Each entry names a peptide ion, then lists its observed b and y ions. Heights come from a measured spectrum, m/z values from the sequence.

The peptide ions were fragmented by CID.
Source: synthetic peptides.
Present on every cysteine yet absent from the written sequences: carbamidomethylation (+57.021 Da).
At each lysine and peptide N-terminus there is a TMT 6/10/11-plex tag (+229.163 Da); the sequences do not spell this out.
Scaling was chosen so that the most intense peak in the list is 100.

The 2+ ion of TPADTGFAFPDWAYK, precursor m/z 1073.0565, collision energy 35
MZ: 331.218 h: 11 id: b1
MZ: 376.276 h: 11 id: y1
MZ: 499.308 h: 3 id: b3
MZ: 539.339 h: 20 id: y2
MZ: 610.376 h: 14 id: y3
MZ: 613.824 h: 4 id: y8++
MZ: 614.335 h: 55 id: b4
MZ: 715.382 h: 7 id: b5
MZ: 715.869 h: 2 id: y10++
MZ: 772.404 h: 8 id: b6
MZ: 796.456 h: 100 id: y4
MZ: 907.951 h: 13 id: y14++
MZ: 911.482 h: 5 id: y5
MZ: 919.472 h: 19 id: b7
MZ: 990.509 h: 36 id: b8
MZ: 1008.535 h: 97 id: y6
MZ: 1137.578 h: 51 id: b9
MZ: 1155.604 h: 31 id: y7
MZ: 1226.641 h: 21 id: y8
MZ: 1349.657 h: 55 id: b11
MZ: 1373.709 h: 8 id: y9
MZ: 1430.731 h: 13 id: y10
MZ: 1531.778 h: 51 id: y11
MZ: 1535.737 h: 5 id: b12
MZ: 1606.774 h: 7 id: b13
MZ: 1646.805 h: 4 id: y12
MZ: 1769.837 h: 6 id: b14
MZ: 1814.895 h: 27 id: y14

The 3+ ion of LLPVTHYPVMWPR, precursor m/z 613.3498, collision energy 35
MZ: 272.172 h: 2 id: y2
MZ: 393.210 h: 1 id: y6++
MZ: 445.787 h: 55 id: b6++
MZ: 456.338 h: 6 id: b2
MZ: 458.251 h: 3 id: y3
MZ: 474.742 h: 4 id: y7++
MZ: 527.318 h: 41 id: b7++
MZ: 543.271 h: 9 id: y8++
MZ: 575.845 h: 6 id: b8++
MZ: 589.292 h: 4 id: y4
MZ: 593.795 h: 4 id: y9++
MZ: 625.379 h: 3 id: b9++
MZ: 652.460 h: 9 id: b4
MZ: 688.360 h: 3 id: y5
MZ: 690.899 h: 4 id: b10++
MZ: 691.856 h: 1 id: y11++
MZ: 748.398 h: 1 id: y12++
MZ: 753.507 h: 26 id: b5
MZ: 785.413 h: 100 id: y6
MZ: 890.566 h: 5 id: b6
MZ: 948.476 h: 15 id: y7
MZ: 1053.629 h: 2 id: b7
MZ: 1085.535 h: 1 id: y8

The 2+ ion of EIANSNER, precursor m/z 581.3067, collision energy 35
MZ: 175.119 h: 31 id: y1
MZ: 304.162 h: 9 id: y2
MZ: 359.213 h: 76 id: b1
MZ: 418.204 h: 9 id: y3
MZ: 472.297 h: 56 id: b2
MZ: 505.237 h: 21 id: y4
MZ: 543.334 h: 59 id: b3
MZ: 619.279 h: 20 id: y5
MZ: 657.377 h: 57 id: b4
MZ: 690.317 h: 58 id: y6
MZ: 744.409 h: 39 id: b5
MZ: 803.401 h: 80 id: y7
MZ: 858.452 h: 37 id: b6
MZ: 987.494 h: 100 id: b7

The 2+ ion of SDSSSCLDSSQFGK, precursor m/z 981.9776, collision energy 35
MZ: 317.202 h: 2 id: b1
MZ: 376.276 h: 6 id: y1
MZ: 432.229 h: 28 id: b2
MZ: 433.297 h: 17 id: y2
MZ: 519.261 h: 5 id: b3
MZ: 580.366 h: 16 id: y3
MZ: 606.293 h: 6 id: b4
MZ: 693.325 h: 6 id: b5
MZ: 708.424 h: 7 id: y4
MZ: 795.456 h: 12 id: y5
MZ: 853.356 h: 11 id: b6
MZ: 882.488 h: 100 id: y6
MZ: 966.440 h: 8 id: b7
MZ: 997.515 h: 14 id: y7
MZ: 1081.467 h: 94 id: b8
MZ: 1110.599 h: 10 id: y8
MZ: 1168.499 h: 7 id: b9
MZ: 1255.531 h: 4 id: b10
MZ: 1270.630 h: 8 id: y9
MZ: 1357.662 h: 9 id: y10
MZ: 1383.590 h: 10 id: b11
MZ: 1444.694 h: 5 id: y11
MZ: 1530.658 h: 8 id: b12
MZ: 1531.726 h: 28 id: y12
MZ: 1587.679 h: 4 id: b13
MZ: 1646.753 h: 4 id: y13

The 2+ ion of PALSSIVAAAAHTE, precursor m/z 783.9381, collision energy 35
MZ: 386.167 h: 11 id: y3
MZ: 398.260 h: 4 id: b2
MZ: 457.204 h: 5 id: y4
MZ: 485.254 h: 19 id: y10++
MZ: 511.344 h: 11 id: b3
MZ: 528.241 h: 6 id: y5
MZ: 585.312 h: 1 id: y12++
MZ: 598.376 h: 6 id: b4
MZ: 599.278 h: 7 id: y6
MZ: 659.888 h: 49 id: b12++
MZ: 670.315 h: 12 id: y7
MZ: 685.408 h: 9 id: b5
MZ: 710.411 h: 100 id: b13++
MZ: 769.384 h: 7 id: y8
MZ: 798.492 h: 14 id: b6
MZ: 882.468 h: 1 id: y9
MZ: 897.561 h: 19 id: b7
MZ: 968.598 h: 21 id: b8
MZ: 969.500 h: 8 id: y10
MZ: 1039.635 h: 26 id: b9
MZ: 1056.532 h: 6 id: y11
MZ: 1110.672 h: 38 id: b10
MZ: 1169.616 h: 1 id: y12
MZ: 1181.709 h: 53 id: b11

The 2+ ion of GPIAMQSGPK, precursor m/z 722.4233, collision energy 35
MZ: 287.192 h: 28 id: b1
MZ: 373.224 h: 1 id: y5++
MZ: 376.276 h: 23 id: y1
MZ: 384.244 h: 6 id: b2
MZ: 473.328 h: 63 id: y2
MZ: 474.263 h: 3 id: y7++
MZ: 497.328 h: 55 id: b3
MZ: 530.350 h: 63 id: y3
MZ: 568.366 h: 97 id: b4
MZ: 579.331 h: 7 id: y9++
MZ: 617.382 h: 100 id: y4
MZ: 699.406 h: 75 id: b5
MZ: 745.441 h: 28 id: y5
MZ: 827.465 h: 75 id: b6
MZ: 876.481 h: 95 id: y6
MZ: 914.497 h: 53 id: b7
MZ: 947.518 h: 82 id: y7
MZ: 971.518 h: 48 id: b8
MZ: 1060.602 h: 7 id: y8
MZ: 1068.571 h: 3 id: b9
MZ: 1157.655 h: 53 id: y9

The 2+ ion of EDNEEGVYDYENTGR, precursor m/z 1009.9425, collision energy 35
MZ: 333.188 h: 1 id: y3
MZ: 359.213 h: 5 id: b1
MZ: 447.231 h: 11 id: y4
MZ: 474.240 h: 28 id: b2
MZ: 576.274 h: 3 id: y5
MZ: 588.283 h: 8 id: b3
MZ: 651.784 h: 1 id: y11++
MZ: 716.305 h: 2 id: y12++
MZ: 717.325 h: 16 id: b4
MZ: 739.337 h: 100 id: y6
MZ: 830.840 h: 2 id: y14++
MZ: 846.368 h: 30 id: b5
MZ: 854.364 h: 8 id: y7
MZ: 903.389 h: 21 id: b6
MZ: 1002.458 h: 6 id: b7
MZ: 1017.427 h: 6 id: y8
MZ: 1116.496 h: 4 id: y9
MZ: 1165.521 h: 11 id: b8
MZ: 1173.517 h: 30 id: y10
MZ: 1280.548 h: 82 id: b9
MZ: 1302.560 h: 15 id: y11
MZ: 1431.602 h: 4 id: y12
MZ: 1443.611 h: 6 id: b10
MZ: 1545.645 h: 28 id: y13
MZ: 1572.654 h: 11 id: b11
MZ: 1660.672 h: 7 id: y14
MZ: 1686.697 h: 2 id: b12
MZ: 1844.766 h: 4 id: b14

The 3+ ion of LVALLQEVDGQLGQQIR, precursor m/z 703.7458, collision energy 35
MZ: 288.203 h: 14 id: y2
MZ: 301.174 h: 2 id: y5++
MZ: 416.262 h: 30 id: y3
MZ: 442.323 h: 5 id: b2
MZ: 450.257 h: 5 id: y8++
MZ: 507.770 h: 2 id: y9++
MZ: 513.360 h: 14 id: b3
MZ: 544.320 h: 32 id: y4
MZ: 557.304 h: 5 id: y10++
MZ: 601.342 h: 100 id: y5
MZ: 621.826 h: 5 id: y11++
MZ: 626.444 h: 30 id: b4
MZ: 685.855 h: 11 id: y12++
MZ: 714.426 h: 32 id: y6
MZ: 739.528 h: 34 id: b5
MZ: 842.484 h: 7 id: y7
MZ: 867.586 h: 23 id: b6
MZ: 899.506 h: 18 id: y8
MZ: 996.629 h: 18 id: b7
MZ: 1014.533 h: 18 id: y9
MZ: 1095.698 h: 18 id: b8
MZ: 1113.601 h: 5 id: y10
MZ: 1210.724 h: 5 id: b9
MZ: 1395.804 h: 5 id: b11